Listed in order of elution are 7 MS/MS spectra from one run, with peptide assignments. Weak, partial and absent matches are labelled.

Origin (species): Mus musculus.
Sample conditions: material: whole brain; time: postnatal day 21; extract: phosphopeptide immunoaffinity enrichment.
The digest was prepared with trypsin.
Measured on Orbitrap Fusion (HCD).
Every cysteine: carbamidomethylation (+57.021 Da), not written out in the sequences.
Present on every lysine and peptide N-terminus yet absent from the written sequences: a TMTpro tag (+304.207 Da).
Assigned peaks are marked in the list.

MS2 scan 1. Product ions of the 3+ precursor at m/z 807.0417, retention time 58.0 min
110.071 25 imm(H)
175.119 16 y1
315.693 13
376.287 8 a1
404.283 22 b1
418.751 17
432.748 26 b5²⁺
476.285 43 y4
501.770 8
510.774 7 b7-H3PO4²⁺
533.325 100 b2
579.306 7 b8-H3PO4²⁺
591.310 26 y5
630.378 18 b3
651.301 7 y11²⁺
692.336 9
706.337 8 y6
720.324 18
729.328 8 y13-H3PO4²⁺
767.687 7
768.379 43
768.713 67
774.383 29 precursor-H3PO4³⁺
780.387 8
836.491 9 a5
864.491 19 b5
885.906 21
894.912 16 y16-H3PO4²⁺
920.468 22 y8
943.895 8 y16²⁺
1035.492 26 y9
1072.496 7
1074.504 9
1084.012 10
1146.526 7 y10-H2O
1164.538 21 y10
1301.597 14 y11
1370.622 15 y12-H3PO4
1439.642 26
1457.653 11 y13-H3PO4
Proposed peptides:
  VEPPHSS[+79.9663]HEDLTDDLSTR, 0.85
  VEPPHS[+79.9663]SHEDLTDDLSTR, 0.10
The fragments leave the site open.
Mass error: +0.3 ppm; Protein's organism: Mus musculus; Observed mass: 2418.103 Da

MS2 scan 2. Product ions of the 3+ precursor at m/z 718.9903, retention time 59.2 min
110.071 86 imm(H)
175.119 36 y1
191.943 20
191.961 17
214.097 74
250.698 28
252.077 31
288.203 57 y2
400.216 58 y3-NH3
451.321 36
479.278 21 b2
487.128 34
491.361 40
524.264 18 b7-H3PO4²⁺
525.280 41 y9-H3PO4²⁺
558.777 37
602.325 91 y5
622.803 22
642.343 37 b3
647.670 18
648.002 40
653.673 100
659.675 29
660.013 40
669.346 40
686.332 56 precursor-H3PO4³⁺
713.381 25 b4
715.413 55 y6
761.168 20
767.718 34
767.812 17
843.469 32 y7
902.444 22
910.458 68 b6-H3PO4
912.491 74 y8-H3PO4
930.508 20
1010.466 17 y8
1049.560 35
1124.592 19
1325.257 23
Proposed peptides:
  SSYAS[+79.9663]QHS[+79.9663]QLGQELR, 0.99
Mass error: +1.0 ppm; Protein's organism: Mus musculus; Observed mass: 2153.949 Da

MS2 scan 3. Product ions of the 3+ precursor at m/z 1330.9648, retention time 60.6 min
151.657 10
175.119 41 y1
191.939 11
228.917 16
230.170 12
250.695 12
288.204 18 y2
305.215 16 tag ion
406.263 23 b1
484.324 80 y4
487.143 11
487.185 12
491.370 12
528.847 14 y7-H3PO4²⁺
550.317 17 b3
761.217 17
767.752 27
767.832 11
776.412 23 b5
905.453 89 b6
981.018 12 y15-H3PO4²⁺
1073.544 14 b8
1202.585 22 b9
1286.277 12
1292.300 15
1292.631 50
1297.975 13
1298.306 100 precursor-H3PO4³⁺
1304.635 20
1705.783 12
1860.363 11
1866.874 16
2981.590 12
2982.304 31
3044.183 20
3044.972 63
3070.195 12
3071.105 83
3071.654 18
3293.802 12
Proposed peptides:
  TSGPEEPAENQEETENEETSTNEAKS[+79.9663]PVLR, 0.80
Observed mass: 3989.873 Da

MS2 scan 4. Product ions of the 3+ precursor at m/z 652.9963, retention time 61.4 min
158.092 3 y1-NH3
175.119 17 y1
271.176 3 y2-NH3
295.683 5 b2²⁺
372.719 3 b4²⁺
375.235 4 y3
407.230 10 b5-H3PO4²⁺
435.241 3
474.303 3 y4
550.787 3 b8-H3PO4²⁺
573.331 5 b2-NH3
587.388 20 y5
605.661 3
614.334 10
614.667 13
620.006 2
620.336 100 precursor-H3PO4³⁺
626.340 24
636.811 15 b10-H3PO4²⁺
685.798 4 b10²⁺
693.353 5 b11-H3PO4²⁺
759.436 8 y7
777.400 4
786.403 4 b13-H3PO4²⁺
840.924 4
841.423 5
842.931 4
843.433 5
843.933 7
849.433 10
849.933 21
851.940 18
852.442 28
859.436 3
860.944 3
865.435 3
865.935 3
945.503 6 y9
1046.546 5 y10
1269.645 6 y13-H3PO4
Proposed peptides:
  ERPGS[+79.9663]TGEGDLVSLR, 0.99
Mass error: +1.7 ppm; Protein's organism: Mus musculus; Observed mass: 1955.967 Da

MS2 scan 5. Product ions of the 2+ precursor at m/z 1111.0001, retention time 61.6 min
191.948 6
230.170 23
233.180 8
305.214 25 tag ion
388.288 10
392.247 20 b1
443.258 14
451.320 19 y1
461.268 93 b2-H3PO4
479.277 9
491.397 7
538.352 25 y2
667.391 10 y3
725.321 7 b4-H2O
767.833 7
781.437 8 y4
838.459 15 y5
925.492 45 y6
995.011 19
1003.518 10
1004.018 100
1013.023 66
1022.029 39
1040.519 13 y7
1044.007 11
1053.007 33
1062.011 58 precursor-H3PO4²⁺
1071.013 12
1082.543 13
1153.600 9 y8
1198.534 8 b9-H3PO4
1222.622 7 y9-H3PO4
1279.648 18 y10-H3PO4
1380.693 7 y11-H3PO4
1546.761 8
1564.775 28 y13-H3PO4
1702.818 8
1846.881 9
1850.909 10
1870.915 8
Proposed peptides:
  SS[+79.9663]PSTGS[+79.9663]LDSGNESK, 0.90
Mass error: +0.5 ppm; Protein's organism: Mus musculus; Observed mass: 2219.986 Da

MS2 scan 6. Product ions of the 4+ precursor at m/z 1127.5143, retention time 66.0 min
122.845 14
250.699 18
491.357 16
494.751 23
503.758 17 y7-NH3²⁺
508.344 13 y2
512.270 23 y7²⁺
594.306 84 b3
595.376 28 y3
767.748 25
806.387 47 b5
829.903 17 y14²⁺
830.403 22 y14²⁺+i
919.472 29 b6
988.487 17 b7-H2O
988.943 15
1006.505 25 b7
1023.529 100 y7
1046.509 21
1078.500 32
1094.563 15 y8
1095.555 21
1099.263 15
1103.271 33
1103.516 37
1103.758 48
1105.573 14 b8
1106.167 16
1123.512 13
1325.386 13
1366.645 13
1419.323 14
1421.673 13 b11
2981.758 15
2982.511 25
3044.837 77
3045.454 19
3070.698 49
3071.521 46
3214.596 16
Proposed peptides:
  SSDPDLSVNSDQESGVEDLSCRS[+79.9663]PSGGEHAPSEDSGK, 0.70
  SSDPDLSVNSDQES[+79.9663]GVEDLSCRSPSGGEHAPSEDSGK, 0.10
  SSDPDLSVNSDQESGVEDLS[+79.9663]CRSPSGGEHAPSEDSGK, 0.10
The fragments leave the site open.
Protein's organism: Mus musculus; Observed mass: 4506.028 Da

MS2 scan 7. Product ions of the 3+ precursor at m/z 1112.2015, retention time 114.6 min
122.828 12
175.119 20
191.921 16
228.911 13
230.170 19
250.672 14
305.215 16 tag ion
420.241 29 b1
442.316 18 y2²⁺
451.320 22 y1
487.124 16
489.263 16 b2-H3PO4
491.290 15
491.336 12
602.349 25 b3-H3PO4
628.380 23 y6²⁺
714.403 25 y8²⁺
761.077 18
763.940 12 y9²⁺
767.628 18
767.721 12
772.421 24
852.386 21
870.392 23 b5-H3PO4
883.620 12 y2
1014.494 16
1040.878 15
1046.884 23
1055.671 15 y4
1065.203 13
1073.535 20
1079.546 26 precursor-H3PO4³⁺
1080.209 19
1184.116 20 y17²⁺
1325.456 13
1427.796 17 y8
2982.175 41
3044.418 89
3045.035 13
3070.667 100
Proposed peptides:
  DS[+79.9663]LTS[+79.9663]PEDELGAEVGDEAGDKK, 0.85
Mass error: +3.1 ppm; Protein's organism: Mus musculus; Observed mass: 3333.583 Da